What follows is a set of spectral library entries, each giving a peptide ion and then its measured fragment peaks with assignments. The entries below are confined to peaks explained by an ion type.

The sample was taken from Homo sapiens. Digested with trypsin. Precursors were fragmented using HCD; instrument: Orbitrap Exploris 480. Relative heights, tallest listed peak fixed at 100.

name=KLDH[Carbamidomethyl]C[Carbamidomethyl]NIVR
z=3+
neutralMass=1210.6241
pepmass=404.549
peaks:
(542.272 100) y8^2
(661.345 77) y5
(428.217 70) y6^2
(485.731 69) y7^2
(175.119 42) y1
(398.873 41) p-NH3^3
(267.638 36) b4-NH3^2
(501.315 32) y4
(274.188 20) y2
(533.265 19) y8-H2O^2
(310.115 18) internal-DH[Carbamidomethyl]
(477.219 13) y7-NH3^2
(476.725 13) y7-H2O^2
(387.272 13) y3
(423.201 12) internal-LDH[Carbamidomethyl]
(276.149 10) b4^2
(158.092 9) y1-NH3
(855.429 8) y6
(644.322 8) y5-NH3
(133.043 6) imm C(cam)
(257.161 5) y2-NH3
(484.289 5) y4-NH3
(970.459 4) y7
(282.120 4) internal-DH[Carbamidomethyl]-CO
(388.166 3) internal-C[Carbamidomethyl]NI
(275.083 3) internal-C[Carbamidomethyl]N
(583.228 3) internal-LDH[Carbamidomethyl]C[Carbamidomethyl]
(355.120 3) internal-H[Carbamidomethyl]C[Carbamidomethyl]
(551.296 3) b4
(470.147 3) internal-DH[Carbamidomethyl]C[Carbamidomethyl]
Match confidence: good

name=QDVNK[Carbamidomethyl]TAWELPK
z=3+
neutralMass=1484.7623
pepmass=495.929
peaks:
(244.166 100) y2
(159.092 33) imm W
(672.372 22) y5
(226.155 17) y2-H2O
(357.250 15) y3
(743.406 15) y6
(556.263 14) b9-H2O^2
(486.291 13) y4
(489.923 12) p-H2O^3
(844.454 10) y7
(316.128 9) internal-WE
(797.383 8) b7-NH3
(328.176 7) y5-NH3^2
(572.312 7) y9^2
(726.341 7) b6-NH3
(227.066 6) b2-NH3
(387.166 6) internal-AWE
(468.283 6) y4-H2O
(226.083 6) b2-H2O
(258.125 5) internal-AW
(515.291 5) y8^2
(796.400 4) b7-H2O
(439.195 4) b4-H2O
(216.099 4) a2
(625.299 4) b5-NH3
(244.095 4) b2
(491.739 3) b8-H2O^2
(300.167 3) internal-NK[Carbamidomethyl]
(1112.511 3) b9-NH3
(383.201 3) internal-NK[Carbamidomethyl]T-H2O
(983.462 3) b8-NH3
(679.363 3) y11^2
(624.308 3) b5-H2O
(363.184 3) b6-H2O^2
(488.212 3) internal-TAWE
(401.216 3) internal-NK[Carbamidomethyl]T
Match confidence: good

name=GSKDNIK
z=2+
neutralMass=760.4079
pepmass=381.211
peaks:
(129.102 100) y1-H2O
(84.081 55) imm K-NH3
(147.113 52) y1
(489.267 44) y4
(130.086 36) y1-NH3
(86.096 35) imm L/I
(352.701 29) y6^2
(617.363 25) y5
(502.225 21) b5
(117.066 20) a2
(300.671 17) y5-NH3^2
(372.206 15) p-H2O^2
(145.061 14) b2
(230.077 13) internal-DN
(309.184 13) y5^2
(374.239 11) y3
(388.182 11) b4
(260.196 8) y2
(587.313 8) a6
(216.133 7) internal-SK
(615.311 7) b6
(343.695 6) y6-H2O^2
(370.171 6) b4-H2O
(485.196 6) b5-NH3
(255.145 5) b3-H2O
(471.256 5) y4-H2O
(484.215 4) b5-H2O
(597.300 4) b6-H2O
(344.191 3) y6-NH3^2
(358.172 3) internal-KDN
(343.161 3) internal-DNI
(198.124 3) internal-SK-H2O
Match confidence: firm